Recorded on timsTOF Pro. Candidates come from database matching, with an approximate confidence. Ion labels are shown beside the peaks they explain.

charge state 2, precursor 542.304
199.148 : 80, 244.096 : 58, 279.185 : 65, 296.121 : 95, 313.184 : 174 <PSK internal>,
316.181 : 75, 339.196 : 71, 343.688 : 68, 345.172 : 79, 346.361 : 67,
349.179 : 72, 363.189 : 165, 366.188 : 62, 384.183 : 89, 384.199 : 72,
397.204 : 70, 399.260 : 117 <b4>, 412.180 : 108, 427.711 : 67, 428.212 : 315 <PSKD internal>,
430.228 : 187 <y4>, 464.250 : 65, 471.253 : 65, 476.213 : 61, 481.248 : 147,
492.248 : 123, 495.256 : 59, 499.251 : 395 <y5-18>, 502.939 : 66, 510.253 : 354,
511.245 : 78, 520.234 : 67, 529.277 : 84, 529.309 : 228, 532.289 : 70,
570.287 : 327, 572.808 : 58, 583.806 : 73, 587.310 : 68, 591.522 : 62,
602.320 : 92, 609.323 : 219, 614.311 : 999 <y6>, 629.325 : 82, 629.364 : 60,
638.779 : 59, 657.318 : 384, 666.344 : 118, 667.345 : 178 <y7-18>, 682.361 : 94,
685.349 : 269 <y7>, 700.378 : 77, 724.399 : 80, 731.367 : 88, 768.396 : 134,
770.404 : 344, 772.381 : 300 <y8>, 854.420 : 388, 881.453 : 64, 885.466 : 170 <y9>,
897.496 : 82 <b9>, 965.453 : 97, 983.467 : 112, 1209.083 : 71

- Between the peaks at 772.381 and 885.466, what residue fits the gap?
  A difference of 113.085 is observed; it matches leucine or isoleucine (L/I), residue mass 113.084.

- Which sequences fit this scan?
  #1 VVISAPSKDAP, 99%